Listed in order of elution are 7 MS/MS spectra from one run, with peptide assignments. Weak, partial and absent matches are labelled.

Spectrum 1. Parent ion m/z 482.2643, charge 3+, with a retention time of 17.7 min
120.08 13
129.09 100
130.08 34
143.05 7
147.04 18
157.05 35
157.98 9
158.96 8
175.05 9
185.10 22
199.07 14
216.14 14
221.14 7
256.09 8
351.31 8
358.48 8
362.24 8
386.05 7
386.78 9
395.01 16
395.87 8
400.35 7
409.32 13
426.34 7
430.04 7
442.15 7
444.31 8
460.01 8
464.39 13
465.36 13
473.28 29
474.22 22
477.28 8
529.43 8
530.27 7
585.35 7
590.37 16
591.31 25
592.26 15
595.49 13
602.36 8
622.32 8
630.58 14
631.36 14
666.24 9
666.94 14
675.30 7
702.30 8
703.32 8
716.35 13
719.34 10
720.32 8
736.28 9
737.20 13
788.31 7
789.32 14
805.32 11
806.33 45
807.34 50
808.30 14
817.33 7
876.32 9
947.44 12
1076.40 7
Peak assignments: 147.04: y1 +K; 675.30: y5; 789.32: y6 +N; 395.01: y6²⁺; 876.32: y7 +S; 947.44: y8 +A; 1076.40: y9 +E; 595.49: y10²⁺ +L; 630.58: y11²⁺ +A; 666.24: y12²⁺ +A; 185.10: b2 +IA; 256.09: b3 +A; 129.09: y1-H2O; 442.15: y3-H2O; 465.36: y8-H2O²⁺; 351.31: b4-H2O; 157.05: a2
Hits:
1. IAALEASNSQQK[Carbamidomethyl]K (70%)
Measured neutral mass: 1443.771 Da

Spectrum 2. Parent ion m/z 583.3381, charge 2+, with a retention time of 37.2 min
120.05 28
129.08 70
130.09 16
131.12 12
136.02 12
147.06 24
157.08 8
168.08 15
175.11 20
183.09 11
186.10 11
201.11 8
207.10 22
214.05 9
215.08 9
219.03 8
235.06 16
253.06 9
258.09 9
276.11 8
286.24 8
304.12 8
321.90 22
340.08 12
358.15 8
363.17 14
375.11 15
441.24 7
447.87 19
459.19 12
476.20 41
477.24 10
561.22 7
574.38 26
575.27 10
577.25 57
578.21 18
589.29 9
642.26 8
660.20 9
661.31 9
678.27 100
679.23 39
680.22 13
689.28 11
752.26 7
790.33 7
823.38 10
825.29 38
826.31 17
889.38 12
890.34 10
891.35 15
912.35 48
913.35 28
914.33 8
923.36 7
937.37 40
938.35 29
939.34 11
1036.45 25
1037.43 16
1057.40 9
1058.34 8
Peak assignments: 147.06: y1 +K; 276.11: y2 +E; 363.17: y3 +S; 476.20: y4 +L; 589.29: y5 +L; 823.38: y7 +SF; 937.37: y8 +N; 1036.45: y9 +V; 689.28: b6; 889.38: b8 +LS; 129.08: y1-H2O; 258.09: y2-H2O; 459.19: y4-NH3; 286.24: y5-H2O²⁺; 120.05: F immonium; 477.24: y4 13C; 938.35: y8 13C; 1037.43: y9 13C
Hits:
1. KVNSFLLSEK picked at isotope +1 (99%)
Protein match: GST C-terminal domain-containing protein (A0A913XX41) | Residues: 146-155 | Protein's organism: Exaiptasia diaphana | Measured neutral mass: 1164.662 Da (M+1 peak) | Residues the ladder does not order: S4-F5

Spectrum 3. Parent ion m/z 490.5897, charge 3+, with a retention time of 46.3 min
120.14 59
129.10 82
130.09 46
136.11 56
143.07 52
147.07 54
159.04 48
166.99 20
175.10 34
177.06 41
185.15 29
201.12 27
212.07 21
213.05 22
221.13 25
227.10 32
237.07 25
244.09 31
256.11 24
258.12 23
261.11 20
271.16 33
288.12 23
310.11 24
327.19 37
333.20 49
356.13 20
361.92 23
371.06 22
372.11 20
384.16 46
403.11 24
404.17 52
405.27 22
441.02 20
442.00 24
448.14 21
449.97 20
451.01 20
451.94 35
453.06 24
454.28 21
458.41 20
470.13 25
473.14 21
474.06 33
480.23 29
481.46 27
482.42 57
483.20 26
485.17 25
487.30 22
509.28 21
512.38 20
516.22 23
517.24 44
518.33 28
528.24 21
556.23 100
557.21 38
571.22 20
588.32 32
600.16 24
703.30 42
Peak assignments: no ion series assigned
Hits: unidentified
Measured neutral mass: 1468.747 Da

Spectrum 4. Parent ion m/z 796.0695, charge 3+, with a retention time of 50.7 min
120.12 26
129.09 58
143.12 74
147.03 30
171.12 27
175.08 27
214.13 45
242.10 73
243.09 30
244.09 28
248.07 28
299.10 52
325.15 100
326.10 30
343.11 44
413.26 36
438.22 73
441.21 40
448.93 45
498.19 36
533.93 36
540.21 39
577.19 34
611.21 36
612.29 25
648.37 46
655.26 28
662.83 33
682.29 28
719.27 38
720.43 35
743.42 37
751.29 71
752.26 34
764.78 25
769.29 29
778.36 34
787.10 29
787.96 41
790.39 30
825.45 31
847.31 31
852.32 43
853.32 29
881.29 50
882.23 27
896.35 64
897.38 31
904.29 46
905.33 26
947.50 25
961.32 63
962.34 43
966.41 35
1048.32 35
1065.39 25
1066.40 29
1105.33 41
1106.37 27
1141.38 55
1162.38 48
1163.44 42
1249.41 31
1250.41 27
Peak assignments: 147.03: y1 +K; 248.07: y2 +T; 577.19: y5 +AEE; 719.27: y7 +AA; 847.31: y9 +GA; 904.29: y10 +G; 961.32: y11 +G; 1048.32: y12 +S; 1105.33: y13 +G; 1162.38: y14 +G; 1249.41: y15 +S; 966.41: y24²⁺; 171.12: b1 +[Carbamidomethyl]-L; 242.10: b2 +A; 343.11: b3 +T; 896.35: b10; 1066.40: b12 +VA; 214.13: a2; 825.45: b21-H2O²⁺ or b9; 897.38: b10 13C; 962.34: y11 13C; 1106.37: y13 13C; 1163.44: y14 13C; 1250.41: y15 13C
Hits:
1. [Carbamidomethyl]-LATIPTGGGAVAASGGSGGGAAAAEETK (80%)
Measured neutral mass: 2385.187 Da

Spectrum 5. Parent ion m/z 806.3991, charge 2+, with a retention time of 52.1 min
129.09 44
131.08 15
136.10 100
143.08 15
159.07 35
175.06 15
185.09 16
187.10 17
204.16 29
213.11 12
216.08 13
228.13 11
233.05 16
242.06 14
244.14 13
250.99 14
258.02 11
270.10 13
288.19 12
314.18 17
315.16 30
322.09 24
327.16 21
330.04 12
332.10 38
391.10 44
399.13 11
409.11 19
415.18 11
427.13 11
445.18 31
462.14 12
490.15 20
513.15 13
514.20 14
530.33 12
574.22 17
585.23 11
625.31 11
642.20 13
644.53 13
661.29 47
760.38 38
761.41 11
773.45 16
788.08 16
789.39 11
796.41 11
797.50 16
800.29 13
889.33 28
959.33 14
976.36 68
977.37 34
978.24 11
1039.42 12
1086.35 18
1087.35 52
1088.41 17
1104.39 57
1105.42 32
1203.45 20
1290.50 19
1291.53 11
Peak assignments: no ion series assigned
Hits: none found
Measured neutral mass: 1610.784 Da

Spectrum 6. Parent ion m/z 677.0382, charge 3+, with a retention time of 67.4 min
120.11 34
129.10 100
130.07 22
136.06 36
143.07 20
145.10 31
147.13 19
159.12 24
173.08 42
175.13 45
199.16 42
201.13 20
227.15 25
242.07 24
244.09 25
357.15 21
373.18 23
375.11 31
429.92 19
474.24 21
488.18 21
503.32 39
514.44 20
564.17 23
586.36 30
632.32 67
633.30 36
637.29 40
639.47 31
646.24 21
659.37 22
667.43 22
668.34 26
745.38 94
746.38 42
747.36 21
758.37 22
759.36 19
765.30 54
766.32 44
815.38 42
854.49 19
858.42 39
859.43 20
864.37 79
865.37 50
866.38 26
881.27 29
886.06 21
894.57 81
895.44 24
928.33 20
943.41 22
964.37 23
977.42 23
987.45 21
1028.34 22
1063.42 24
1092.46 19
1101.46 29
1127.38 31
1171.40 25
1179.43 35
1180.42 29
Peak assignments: 175.13: y1 +R; 503.32: y4 +SLK; 632.32: y5 +E; 745.38: y6 +L; 373.18: y6²⁺; 858.42: y7 +L; 429.92: y7²⁺; 987.45: y8 +E; 1101.46: y9 +N; 758.37: y12²⁺ +D[Carbamidomethyl]EL; 894.57: y15²⁺ +GTN; 639.47: y16³⁺ +K; 242.07: b2 +LK; 1171.40: b10; 586.36: b10²⁺; 864.37: b15²⁺; 668.34: b6-H2O; 815.38: b7 or y13²⁺; 928.33: b8 or b16²⁺; 633.30: y5 13C; 746.38: y6 13C; 859.43: y7 13C
Hits:
1. LKGTND[Carbamidomethyl]ELNELLESLKR (40%)
2. LKGTNDE[Carbamidomethyl]LNELLESLKR (30%)
The doubt is over which residue is modified.
Measured neutral mass: 2028.093 Da

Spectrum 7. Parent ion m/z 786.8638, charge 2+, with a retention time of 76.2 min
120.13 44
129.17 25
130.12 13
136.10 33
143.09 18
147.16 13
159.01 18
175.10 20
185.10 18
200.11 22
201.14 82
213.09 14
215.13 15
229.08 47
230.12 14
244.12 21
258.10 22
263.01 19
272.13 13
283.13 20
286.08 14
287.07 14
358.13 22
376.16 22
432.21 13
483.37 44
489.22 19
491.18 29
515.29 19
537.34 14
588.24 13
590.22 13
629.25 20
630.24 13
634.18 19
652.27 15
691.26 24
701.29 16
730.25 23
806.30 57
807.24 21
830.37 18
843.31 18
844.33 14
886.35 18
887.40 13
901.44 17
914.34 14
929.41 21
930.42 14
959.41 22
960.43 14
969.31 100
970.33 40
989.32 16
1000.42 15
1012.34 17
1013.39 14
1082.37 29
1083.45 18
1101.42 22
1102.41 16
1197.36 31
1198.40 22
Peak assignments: 175.10: y1 +R; 432.21: y3 +AE[Carbamidomethyl]; 489.22: y4 +G; 590.22: y5 +T; 691.26: y6 +T; 806.30: y7 +D; 969.31: y8 +Y; 1082.37: y9 +L; 1197.36: y10 +D; 229.08: b2 +DI; 376.16: b3 +F; 491.18: b4 +D; 358.13: b3-H2O; 201.14: a2; 120.13: F immonium; 136.10: Y immonium; 807.24: y7 13C; 970.33: y8 13C; 1083.45: y9 13C; 1198.40: y10 13C
Hits:
1. DIFDLYDTTGAE[Carbamidomethyl]R (65%)
Measured neutral mass: 1571.713 Da

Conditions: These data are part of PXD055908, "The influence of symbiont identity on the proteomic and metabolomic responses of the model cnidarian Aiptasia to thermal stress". Source species: Exaiptasia diaphana. Recorded for this sample: material: host tissue fraction (symbionts removed). The enzyme used for digestion was trypsin. The instrument in this experiment was Orbitrap Fusion Lumos; ions were fragmented by HCD. Fragment tolerance: 0.5 m/z.